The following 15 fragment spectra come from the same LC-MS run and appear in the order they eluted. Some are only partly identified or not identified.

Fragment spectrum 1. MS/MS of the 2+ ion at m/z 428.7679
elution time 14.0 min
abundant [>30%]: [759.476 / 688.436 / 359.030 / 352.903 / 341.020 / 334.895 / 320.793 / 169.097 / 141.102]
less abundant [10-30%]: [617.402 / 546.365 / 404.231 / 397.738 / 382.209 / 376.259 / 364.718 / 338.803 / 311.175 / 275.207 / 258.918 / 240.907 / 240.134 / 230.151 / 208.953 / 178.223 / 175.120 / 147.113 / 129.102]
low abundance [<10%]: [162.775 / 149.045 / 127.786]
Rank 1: PAAAAVTKK
ID confidence: 0.99
Other possibilities: -
Precursor mass error: +4.0 ppm; Explained intensity: 52%; Protein match: Histone H1.2 (H1-2, P15864); Neutral mass: 855.521 Da
Ions assigned:
| m/z | ion |
|---|---|
| 147.113 | y1 +K |
| 275.207 | y2 +K |
| 376.259 | y3 +T |
| 546.365 | y5 +AV |
| 617.402 | y6 +A |
| 688.436 | y7 +A |
| 759.476 | y8 +A |
| 169.097 | b2 +PA |
| 240.134 | b3 +A |
| 311.175 | b4 +A |
| 382.209 | b5 +A |
| 129.102 | y1-H2O |
| 141.102 | a2 |
| 230.151 | internal TK |

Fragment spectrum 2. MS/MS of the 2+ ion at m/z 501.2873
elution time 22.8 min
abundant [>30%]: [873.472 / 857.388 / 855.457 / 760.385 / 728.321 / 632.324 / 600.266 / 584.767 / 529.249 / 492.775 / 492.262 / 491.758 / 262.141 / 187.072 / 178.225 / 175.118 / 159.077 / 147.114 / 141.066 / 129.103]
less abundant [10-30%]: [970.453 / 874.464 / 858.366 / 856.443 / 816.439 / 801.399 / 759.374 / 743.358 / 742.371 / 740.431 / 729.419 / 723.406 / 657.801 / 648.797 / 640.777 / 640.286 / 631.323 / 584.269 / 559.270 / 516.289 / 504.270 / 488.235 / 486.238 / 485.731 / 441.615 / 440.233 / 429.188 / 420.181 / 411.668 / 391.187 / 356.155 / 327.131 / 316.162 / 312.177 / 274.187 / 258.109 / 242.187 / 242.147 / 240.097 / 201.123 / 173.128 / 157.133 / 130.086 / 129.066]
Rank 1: KLQQLEDK
ID confidence: 0.99
Other possibilities: -
Precursor mass error: +4.7 ppm; Explained intensity: 36%; Protein match: Alpha-1-antiproteinase (SERPINA1, P34955); Neutral mass: 1000.560 Da; Peptide ends: one end was not made by the enzyme
Ions assigned:
| m/z | ion |
|---|---|
| 147.114 | y1 +K |
| 262.141 | y2 +D |
| 391.187 | y3 +E |
| 504.270 | y4 +L |
| 632.324 | y5 +Q |
| 760.385 | y6 +Q |
| 873.472 | y7 +L |
| 242.187 | b2 +KL |
| 740.431 | b6 |
| 855.457 | b7 +D |
| 129.103 | y1-H2O |
| 130.086 | y1-NH3 |
| 742.371 | y6-H2O |
| 743.358 | y6-NH3 |
| 856.443 | y7-NH3 |
| 723.406 | b6-NH3 |
| 492.775 | parent-NH3²⁺ |

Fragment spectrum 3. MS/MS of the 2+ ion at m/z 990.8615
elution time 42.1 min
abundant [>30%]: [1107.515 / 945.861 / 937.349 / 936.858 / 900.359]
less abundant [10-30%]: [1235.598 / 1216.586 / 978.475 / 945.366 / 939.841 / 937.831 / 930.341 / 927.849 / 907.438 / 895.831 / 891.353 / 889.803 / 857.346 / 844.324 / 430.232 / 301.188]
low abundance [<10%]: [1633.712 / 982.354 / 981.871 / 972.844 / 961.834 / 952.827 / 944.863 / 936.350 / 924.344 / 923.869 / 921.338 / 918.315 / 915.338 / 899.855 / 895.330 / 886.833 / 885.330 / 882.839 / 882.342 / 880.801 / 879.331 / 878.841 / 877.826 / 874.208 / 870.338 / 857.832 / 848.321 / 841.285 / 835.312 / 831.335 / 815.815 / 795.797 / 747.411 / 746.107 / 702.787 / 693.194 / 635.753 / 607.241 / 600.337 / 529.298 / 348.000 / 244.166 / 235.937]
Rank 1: C(+57.02)C(+57.02)AADDKEAC(+57.02)FAVEGPK, carrying an iron(III) ion in place of three protons (+52.911 Da) at an undetermined site
ID confidence: 0.90
Other possibilities: -
Protein match: Albumin (ALB, P02769); Neutral mass: 1979.708 Da
Ions assigned:
| m/z | ion |
|---|---|
| 244.166 | y2 +PK |
| 301.188 | y3 +G |
| 430.232 | y4 +E |
| 529.298 | y5 +V |
| 600.337 | y6 +A |
| 747.411 | y7 +F |
| 907.438 | y8 +C(+57.02) |
| 978.475 | y9 +A |
| 1107.515 | y10 +E |
| 1235.598 | y11 +K |
| 746.107 | b6 |
| 874.208 | b7 +K |
| 982.354 | parent-NH3²⁺ |

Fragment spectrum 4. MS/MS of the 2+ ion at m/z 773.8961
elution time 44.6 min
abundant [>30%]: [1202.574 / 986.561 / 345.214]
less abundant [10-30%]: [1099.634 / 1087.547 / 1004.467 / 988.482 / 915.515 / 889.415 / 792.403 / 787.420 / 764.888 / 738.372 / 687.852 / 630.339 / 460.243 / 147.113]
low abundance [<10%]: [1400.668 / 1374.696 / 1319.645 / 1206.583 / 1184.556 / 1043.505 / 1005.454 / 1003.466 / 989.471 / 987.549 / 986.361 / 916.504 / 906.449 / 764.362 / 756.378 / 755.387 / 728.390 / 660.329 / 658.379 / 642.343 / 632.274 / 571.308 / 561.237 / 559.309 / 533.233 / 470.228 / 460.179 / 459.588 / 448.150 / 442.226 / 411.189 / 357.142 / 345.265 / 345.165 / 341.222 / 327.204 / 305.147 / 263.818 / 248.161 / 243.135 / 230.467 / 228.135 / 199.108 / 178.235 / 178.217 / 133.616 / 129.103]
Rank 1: ATDC(+57.02)IAKEVVDPTK
ID confidence: 0.99
Other possibilities: -
Precursor mass error: +4.4 ppm; Explained intensity: 75%; Protein match: Alpha-2-HS-glycoprotein (AHSG, P12763); Neutral mass: 1545.778 Da; Peptide ends: one end was not made by the enzyme
Ions assigned:
| m/z | ion |
|---|---|
| 147.113 | y1 +K |
| 248.161 | y2 +T |
| 345.214 | y3 +P |
| 460.243 | y4 +D |
| 559.309 | y5 +V |
| 658.379 | y6 +V |
| 787.420 | y7 +E |
| 915.515 | y8 +K |
| 986.561 | y9 +A |
| 1099.634 | y10 +I |
| 630.339 | y11²⁺ +C(+57.02) |
| 1374.696 | y12 +D |
| 687.852 | y12²⁺ |
| 738.372 | y13²⁺ +T |
| 448.150 | b4 |
| 561.237 | b5 +I |
| 632.274 | b6 +A |
| 889.415 | b8 +KE |
| 988.482 | b9 +V |
| 1087.547 | b10 +V |
| 1202.574 | b11 +D |
| 1400.668 | b13 +PT |
| 129.103 | y1-H2O |
| 327.204 | y3-H2O |
| 442.226 | y4-H2O |
| 1184.556 | b11-H2O |
| 764.888 | parent-H2O²⁺ |
| 199.108 | internal PT |

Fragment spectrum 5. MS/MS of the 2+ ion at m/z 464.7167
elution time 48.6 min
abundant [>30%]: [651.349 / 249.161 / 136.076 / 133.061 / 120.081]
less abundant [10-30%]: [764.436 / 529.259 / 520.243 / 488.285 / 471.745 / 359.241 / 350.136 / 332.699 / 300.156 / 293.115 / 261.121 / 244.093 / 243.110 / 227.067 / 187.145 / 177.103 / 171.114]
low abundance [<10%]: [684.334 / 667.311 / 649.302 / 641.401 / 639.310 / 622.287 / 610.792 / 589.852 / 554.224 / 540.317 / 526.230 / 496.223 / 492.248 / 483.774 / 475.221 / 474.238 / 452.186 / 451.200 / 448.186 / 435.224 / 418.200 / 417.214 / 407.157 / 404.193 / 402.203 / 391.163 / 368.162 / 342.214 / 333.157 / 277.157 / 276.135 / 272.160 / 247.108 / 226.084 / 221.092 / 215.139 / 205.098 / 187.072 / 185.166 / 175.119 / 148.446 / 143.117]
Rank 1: unassigned
Neutral mass: 927.419 Da

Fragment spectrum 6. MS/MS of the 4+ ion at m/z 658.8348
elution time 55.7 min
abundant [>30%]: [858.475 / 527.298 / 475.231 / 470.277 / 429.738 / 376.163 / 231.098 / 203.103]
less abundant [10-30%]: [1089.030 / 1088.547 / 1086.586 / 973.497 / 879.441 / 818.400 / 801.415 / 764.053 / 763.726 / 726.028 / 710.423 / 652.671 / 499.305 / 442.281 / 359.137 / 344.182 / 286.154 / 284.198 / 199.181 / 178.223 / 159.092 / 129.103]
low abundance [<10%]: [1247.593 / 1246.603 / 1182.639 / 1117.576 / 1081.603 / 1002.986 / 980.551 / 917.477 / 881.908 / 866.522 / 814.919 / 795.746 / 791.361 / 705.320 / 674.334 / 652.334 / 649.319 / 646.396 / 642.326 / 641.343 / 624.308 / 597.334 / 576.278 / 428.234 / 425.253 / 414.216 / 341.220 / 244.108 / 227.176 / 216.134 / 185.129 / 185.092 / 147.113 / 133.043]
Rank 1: TEIIATLKN(+0.98)GDQTC(+57.02)LDPDSANVKK
ID confidence: 0.80
Other possibilities: -
Neutral mass: 2631.310 Da
Ions assigned:
| m/z | ion |
|---|---|
| 147.113 | y1 +K |
| 646.396 | y6 |
| 216.134 | y6³⁺ |
| 858.475 | y8 +PD |
| 429.738 | y8²⁺ |
| 973.497 | y9 +D |
| 1086.586 | y10 +L |
| 1246.603 | y11 +C(+57.02) |
| 674.334 | y12²⁺ +T |
| 881.908 | y16²⁺ |
| 1088.547 | y20²⁺ |
| 726.028 | y20³⁺ |
| 763.726 | y21³⁺ +I |
| 801.415 | y22³⁺ +I |
| 231.098 | b2 +TE |
| 344.182 | b3 +I |
| 129.103 | y1-H2O |
| 203.103 | a2 |
| 133.043 | immonium C(cam) |

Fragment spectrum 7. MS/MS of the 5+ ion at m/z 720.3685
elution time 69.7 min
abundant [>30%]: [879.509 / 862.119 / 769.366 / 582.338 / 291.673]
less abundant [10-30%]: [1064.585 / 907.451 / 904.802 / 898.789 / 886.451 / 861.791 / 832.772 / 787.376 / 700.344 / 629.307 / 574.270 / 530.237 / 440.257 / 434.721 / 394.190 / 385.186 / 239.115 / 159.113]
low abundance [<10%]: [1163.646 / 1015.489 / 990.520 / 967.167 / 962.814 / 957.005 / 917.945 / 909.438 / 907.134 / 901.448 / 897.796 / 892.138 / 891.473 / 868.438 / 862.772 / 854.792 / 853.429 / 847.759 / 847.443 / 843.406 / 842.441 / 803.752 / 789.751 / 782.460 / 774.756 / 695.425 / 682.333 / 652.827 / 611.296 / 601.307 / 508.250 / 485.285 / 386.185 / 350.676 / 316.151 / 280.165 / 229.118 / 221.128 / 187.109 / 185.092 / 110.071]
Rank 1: HTFSGVASVESSSGEAFHVGKTPIVGQPSIPGGPVR and a sodium ion in place of a proton (+21.982 Da), position not fixed by the fragments
ID confidence: 0.90
Other possibilities: -
Protein match: Alpha-2-HS-glycoprotein (AHSG, P12763); Neutral mass: 3596.806 Da
Ions assigned:
| m/z | ion |
|---|---|
| 485.285 | y5 |
| 582.338 | y6 +P |
| 291.673 | y6²⁺ |
| 695.425 | y7 +I |
| 782.460 | y8 +S |
| 879.509 | y9 +P |
| 440.257 | y9²⁺ |
| 1064.585 | y11 +GQ |
| 1163.646 | y12 +V |
| 774.756 | y23³⁺ |
| 803.752 | y24³⁺ +S |
| 832.772 | y25³⁺ +S |
| 861.791 | y26³⁺ +S |
| 904.802 | y27³⁺ +E |
| 990.520 | y30³⁺ +ASV |
| 239.115 | b2 +HT |
| 386.185 | b3 +F |
| 530.237 | b5 +SG |
| 629.307 | b6 +V |
| 700.344 | b7 +A |
| 350.676 | b7²⁺ |
| 787.376 | b8 +S |
| 394.190 | b8²⁺ |
| 886.451 | b9 +V |
| 1015.489 | b10 +E |
| 508.250 | b10²⁺ |
| 611.296 | b6-H2O |
| 682.333 | b7-H2O |
| 769.366 | b8-H2O |
| 385.186 | b8-H2O²⁺ |
| 868.438 | b9-H2O |
| 434.721 | b9-H2O²⁺ |
| 159.113 | internal SV-CO |
| 185.092 | internal PS |
| 187.109 | internal SV |
| 229.118 | internal VE |
| 316.151 | internal SVE |
| 110.071 | immonium H |
| 862.119 | y26³⁺ 13C |

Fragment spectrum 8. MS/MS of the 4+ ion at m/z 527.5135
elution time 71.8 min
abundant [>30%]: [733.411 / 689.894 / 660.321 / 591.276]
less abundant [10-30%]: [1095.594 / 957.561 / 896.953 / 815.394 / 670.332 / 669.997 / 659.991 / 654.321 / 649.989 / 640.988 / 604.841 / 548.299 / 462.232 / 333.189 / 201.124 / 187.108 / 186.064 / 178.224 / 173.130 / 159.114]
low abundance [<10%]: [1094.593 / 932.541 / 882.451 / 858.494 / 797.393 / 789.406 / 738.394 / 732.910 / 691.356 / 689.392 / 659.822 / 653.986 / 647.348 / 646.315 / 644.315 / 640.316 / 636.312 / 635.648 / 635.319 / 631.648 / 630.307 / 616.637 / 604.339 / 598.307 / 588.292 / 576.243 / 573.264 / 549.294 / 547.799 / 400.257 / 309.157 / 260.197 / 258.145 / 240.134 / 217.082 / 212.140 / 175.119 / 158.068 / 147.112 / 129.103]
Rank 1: VSESLSLKLPPNVVEESAR with an iron(III) ion in place of three protons (+52.911 Da); the site is not settled
ID confidence: 0.40
Other possibilities: -
Neutral mass: 2106.025 Da
Ions assigned:
| m/z | ion |
|---|---|
| 175.119 | y1 +R |
| 333.189 | y3 +SA |
| 462.232 | y4 +E |
| 591.276 | y5 +E |
| 789.406 | y7 +VV |
| 549.294 | y10²⁺ +PPN |
| 640.988 | y17³⁺ |
| 669.997 | y18³⁺ +S |
| 187.108 | b2 +VS |
| 659.822 | b12²⁺ |
| 573.264 | y5-H2O |
| 159.114 | a2 |
| 309.157 | internal PPN |
| 670.332 | y18³⁺ 13C |

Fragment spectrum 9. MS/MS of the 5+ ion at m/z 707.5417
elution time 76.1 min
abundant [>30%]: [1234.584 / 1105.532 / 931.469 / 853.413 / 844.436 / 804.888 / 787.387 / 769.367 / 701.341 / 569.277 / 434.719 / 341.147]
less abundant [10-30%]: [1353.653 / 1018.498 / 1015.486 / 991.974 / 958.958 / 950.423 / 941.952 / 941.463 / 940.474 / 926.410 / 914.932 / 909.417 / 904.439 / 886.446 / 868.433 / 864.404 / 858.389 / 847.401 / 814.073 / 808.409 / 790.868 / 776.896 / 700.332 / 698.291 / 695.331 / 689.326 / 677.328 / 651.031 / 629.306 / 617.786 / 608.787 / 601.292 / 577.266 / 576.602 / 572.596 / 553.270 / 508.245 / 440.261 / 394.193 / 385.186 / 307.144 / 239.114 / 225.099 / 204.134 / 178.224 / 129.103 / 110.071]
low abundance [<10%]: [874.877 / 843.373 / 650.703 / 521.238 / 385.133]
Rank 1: SHC(+57.02)IAEVEKDAIPENLPPLTADFAEDKDVC(+57.02)K plus a sodium ion in place of a proton (+21.982 Da), site not determined
ID confidence: 0.40
Other possibilities: -
Neutral mass: 3532.672 Da
Ions assigned:
| m/z | ion |
|---|---|
| 307.144 | y2 +C(+57.02)K |
| 521.238 | y4 +DV |
| 804.888 | y14²⁺ |
| 853.413 | y15²⁺ +P |
| 569.277 | y15³⁺ |
| 695.331 | y18³⁺ +E(+21.98)NL |
| 225.099 | b2 +SH |
| 385.133 | b3 +C(+57.02) |
| 698.291 | b6 +IAE |
| 926.410 | b8 +VE |
| 1353.653 | b12 |
| 677.328 | b12²⁺ |
| 858.389 | b15²⁺ +PE(+21.98)N |
| 572.596 | b15³⁺ |
| 914.932 | b16²⁺ +L |
| 129.103 | y1-H2O |
| 110.071 | immonium H |

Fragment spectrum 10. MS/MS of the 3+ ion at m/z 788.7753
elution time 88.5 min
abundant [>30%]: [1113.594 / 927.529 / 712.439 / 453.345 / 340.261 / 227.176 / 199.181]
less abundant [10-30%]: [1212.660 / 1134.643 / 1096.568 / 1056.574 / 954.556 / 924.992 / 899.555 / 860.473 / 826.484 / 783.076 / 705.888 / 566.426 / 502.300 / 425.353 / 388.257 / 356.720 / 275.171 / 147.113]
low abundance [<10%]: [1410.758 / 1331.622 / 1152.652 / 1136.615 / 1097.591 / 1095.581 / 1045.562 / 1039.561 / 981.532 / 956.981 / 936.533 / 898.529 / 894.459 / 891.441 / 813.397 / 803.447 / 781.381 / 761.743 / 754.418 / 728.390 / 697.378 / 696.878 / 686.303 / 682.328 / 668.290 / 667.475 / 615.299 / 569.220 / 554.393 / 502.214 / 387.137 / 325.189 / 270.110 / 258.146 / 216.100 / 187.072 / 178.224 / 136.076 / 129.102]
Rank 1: LIILLTDGDPTVGETNPLNIQK
ID confidence: 0.99
Other possibilities: -
Precursor mass error: +3.9 ppm; Explained intensity: 76%; Protein match: Inter-alpha-trypsin inhibitor heavy chain H4 (ITIH4, Q3T052); Neutral mass: 2363.304 Da; Peptide ends: one end was not made by the enzyme
Ions assigned:
| m/z | ion |
|---|---|
| 147.113 | y1 +K |
| 275.171 | y2 +Q |
| 388.257 | y3 +I |
| 502.300 | y4 +N |
| 712.439 | y6 +PL |
| 356.720 | y6²⁺ |
| 826.484 | y7 +N |
| 927.529 | y8 +T |
| 1056.574 | y9 +E |
| 1113.594 | y10 +G |
| 1212.660 | y11 +V |
| 1410.758 | y13 +PT |
| 705.888 | y13²⁺ |
| 227.176 | b2 +LI |
| 340.261 | b3 +I |
| 453.345 | b4 +L |
| 566.426 | b5 +L |
| 667.475 | b6 +T |
| 954.556 | b9 +DGD |
| 1152.652 | b11 +PT |
| 129.102 | y1-H2O |
| 258.146 | y2-NH3 |
| 1095.581 | y10-H2O |
| 1096.568 | y10-NH3 |
| 696.878 | y13-H2O²⁺ |
| 697.378 | y13-NH3²⁺ |
| 891.441 | y17-NH3²⁺ |
| 936.533 | b9-H2O |
| 1134.643 | b11-H2O |
| 199.181 | a2 |
| 425.353 | a4 |
| 187.072 | internal GE |
| 216.100 | internal TN |
| 270.110 | internal GDP |
| 325.189 | internal NPL |

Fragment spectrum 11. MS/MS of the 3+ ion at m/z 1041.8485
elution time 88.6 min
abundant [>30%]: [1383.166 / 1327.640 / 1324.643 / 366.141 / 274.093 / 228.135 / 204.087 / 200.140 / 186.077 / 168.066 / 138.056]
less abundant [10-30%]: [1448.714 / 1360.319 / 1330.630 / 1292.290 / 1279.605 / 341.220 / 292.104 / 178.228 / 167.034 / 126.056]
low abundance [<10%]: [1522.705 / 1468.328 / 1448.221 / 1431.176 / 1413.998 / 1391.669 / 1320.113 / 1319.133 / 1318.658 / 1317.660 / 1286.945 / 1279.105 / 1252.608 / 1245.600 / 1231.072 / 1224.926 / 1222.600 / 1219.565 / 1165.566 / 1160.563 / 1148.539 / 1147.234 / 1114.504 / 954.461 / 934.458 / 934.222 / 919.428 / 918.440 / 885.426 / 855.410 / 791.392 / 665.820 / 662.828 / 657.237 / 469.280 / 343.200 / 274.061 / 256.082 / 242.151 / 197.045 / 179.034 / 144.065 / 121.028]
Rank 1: NIIQPPSC(+57.02)VLHYYN(+0.98)VPLC(+57.02)VTEETFTK
ID confidence: 0.45
Other possibilities: NIIQPPSC(+57.02)VLHYYNVPLC(+57.02)VTEETFTK selected as M+1 - 0.40
Neutral mass: 3122.524 Da
Ions assigned (top candidate):
| m/z | ion |
|---|---|
| 855.410 | y7 |
| 954.461 | y8 +V |
| 1114.504 | y9 +C(+57.02) |
| 1324.643 | y11 +PL |
| 662.828 | y11²⁺ |
| 1231.072 | y20²⁺ |
| 1279.605 | y21²⁺ +P |
| 1448.714 | y24²⁺ +IQP |
| 228.135 | b2 +NI |
| 341.220 | b3 +I |
| 469.280 | b4 +Q |
| 1319.133 | y22-H2O²⁺ |
| 1383.166 | y23-H2O²⁺ |
| 200.140 | a2 |

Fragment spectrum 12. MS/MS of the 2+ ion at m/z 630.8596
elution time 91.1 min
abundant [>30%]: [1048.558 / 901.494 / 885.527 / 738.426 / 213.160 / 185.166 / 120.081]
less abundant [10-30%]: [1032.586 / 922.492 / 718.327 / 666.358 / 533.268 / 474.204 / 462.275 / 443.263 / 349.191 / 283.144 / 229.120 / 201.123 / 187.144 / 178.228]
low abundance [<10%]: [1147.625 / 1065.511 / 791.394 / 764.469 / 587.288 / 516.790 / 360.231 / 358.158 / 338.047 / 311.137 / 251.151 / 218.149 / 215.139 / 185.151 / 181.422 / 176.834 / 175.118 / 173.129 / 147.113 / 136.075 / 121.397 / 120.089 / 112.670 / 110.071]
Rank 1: LVFYYLIMAK
ID confidence: 0.99
Other possibilities: -
Precursor mass error: +4.6 ppm; Explained intensity: 59%; Protein match: Alpha-2-macroglobulin (A2M, Q7SIH1); Neutral mass: 1259.705 Da; Peptide ends: one end was not made by the enzyme
Ions assigned:
| m/z | ion |
|---|---|
| 147.113 | y1 +K |
| 218.149 | y2 +A |
| 349.191 | y3 +M |
| 462.275 | y4 +I |
| 738.426 | y6 +YL |
| 901.494 | y7 +Y |
| 1048.558 | y8 +F |
| 1147.625 | y9 +V |
| 213.160 | b2 +LV |
| 360.231 | b3 +F |
| 201.123 | y2-NH3 |
| 185.166 | a2 |
| 283.144 | internal FY-CO |
| 311.137 | internal FY |
| 474.204 | internal FYY |
| 587.288 | internal FYYL |
| 120.081 | immonium F |
| 136.075 | immonium Y |

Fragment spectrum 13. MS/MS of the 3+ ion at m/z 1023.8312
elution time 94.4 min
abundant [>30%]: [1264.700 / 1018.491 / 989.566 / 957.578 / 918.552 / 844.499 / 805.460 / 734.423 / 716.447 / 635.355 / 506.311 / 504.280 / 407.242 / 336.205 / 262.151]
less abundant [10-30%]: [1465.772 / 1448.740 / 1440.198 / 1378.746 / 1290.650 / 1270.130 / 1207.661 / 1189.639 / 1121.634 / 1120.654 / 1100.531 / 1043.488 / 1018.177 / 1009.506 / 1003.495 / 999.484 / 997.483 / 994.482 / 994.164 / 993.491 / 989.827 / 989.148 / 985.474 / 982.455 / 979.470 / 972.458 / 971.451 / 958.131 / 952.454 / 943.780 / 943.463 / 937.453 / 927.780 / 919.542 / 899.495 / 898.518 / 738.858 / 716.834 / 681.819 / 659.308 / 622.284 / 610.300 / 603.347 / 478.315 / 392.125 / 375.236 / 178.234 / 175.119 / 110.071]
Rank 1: none found
Neutral mass: 3068.472 Da

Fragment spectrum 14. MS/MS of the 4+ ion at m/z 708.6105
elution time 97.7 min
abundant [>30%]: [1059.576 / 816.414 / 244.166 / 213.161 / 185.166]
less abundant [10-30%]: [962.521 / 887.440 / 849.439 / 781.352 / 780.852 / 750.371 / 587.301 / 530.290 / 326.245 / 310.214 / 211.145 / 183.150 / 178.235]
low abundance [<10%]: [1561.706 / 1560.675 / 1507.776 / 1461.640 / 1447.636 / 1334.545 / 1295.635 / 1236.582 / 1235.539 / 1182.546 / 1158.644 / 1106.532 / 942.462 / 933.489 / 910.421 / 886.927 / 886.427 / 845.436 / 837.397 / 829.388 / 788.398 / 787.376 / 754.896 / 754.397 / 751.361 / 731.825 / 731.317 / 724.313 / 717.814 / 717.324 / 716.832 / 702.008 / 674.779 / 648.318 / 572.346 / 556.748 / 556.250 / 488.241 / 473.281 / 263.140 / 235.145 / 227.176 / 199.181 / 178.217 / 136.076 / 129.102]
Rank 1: IVLLDESFHPLNELVPLVYVEDPK with an iron(III) ion in place of three protons (+52.911 Da) (unlocalised)
ID confidence: 0.40
Other possibilities: -
Neutral mass: 2830.413 Da
Ions assigned:
| m/z | ion |
|---|---|
| 244.166 | y2 +PK |
| 488.241 | y4 +ED |
| 587.301 | y5 +V |
| 750.371 | y6 +Y |
| 849.439 | y7 +V |
| 962.521 | y8 +L |
| 1059.576 | y9 +P |
| 530.290 | y9²⁺ |
| 1158.644 | y10 +V |
| 213.161 | b2 +IV |
| 326.245 | b3 +L |
| 780.852 | b13²⁺ |
| 837.397 | b14²⁺ +L |
| 886.927 | b15²⁺ +V |
| 129.102 | y1-H2O |
| 185.166 | a2 |
| 183.150 | internal PL-CO |
| 199.181 | internal LL-CO |
| 211.145 | internal PL |
| 227.176 | internal LL |
| 235.145 | internal VY-CO |
| 263.140 | internal VY |
| 310.214 | internal LVP |
| 473.281 | internal PLVY |
| 572.346 | internal PLVYV |
| 136.076 | immonium Y |
| 781.352 | b13²⁺ 13C |

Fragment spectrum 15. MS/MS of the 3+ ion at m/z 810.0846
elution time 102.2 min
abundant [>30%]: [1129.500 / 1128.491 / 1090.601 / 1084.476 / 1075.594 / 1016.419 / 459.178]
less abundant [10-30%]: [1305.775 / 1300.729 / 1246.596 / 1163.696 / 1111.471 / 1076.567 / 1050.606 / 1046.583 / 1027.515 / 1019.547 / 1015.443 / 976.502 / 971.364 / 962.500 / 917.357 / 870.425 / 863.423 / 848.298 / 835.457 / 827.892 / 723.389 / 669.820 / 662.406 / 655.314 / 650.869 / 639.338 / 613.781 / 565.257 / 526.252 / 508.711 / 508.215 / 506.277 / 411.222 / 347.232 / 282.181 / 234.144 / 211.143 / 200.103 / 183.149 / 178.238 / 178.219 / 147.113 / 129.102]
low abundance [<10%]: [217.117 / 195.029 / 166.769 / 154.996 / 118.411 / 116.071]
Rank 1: VPTAHLEDVLPLAEDITTILSK, carrying an iron(III) ion in place of three protons (+52.911 Da) at an undetermined site
ID confidence: 0.40
Other possibilities: -
Neutral mass: 2427.232 Da
Ions assigned:
| m/z | ion |
|---|---|
| 147.113 | y1 +K |
| 234.144 | y2 +S |
| 347.232 | y3 +L |
| 662.406 | y6 +TTI |
| 1019.547 | y9 +EDI |
| 1090.601 | y10 +A |
| 1300.729 | y12 +PL |
| 650.869 | y12²⁺ |
| 506.277 | b5 |
| 508.215 | b9²⁺ |
| 1128.491 | b10 +L |
| 669.820 | b12²⁺ +PL |
| 129.102 | y1-H2O |
| 217.117 | y2-NH3 |
| 282.181 | internal PLA |
| 411.222 | internal PLAE |
| 526.252 | internal PLAED |
| 639.338 | internal PLAEDI |

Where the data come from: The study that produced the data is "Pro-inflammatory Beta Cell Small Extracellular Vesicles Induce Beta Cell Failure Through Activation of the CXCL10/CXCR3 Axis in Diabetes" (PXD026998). The sample was obtained from Mus musculus. The sample: strain: MIN6; material: small extracellular vesicles from beta cells; treatment: pro-inflammatory cytokines. Proteolytic enzyme: trypsin. These are HCD spectra acquired on Orbitrap Fusion Lumos.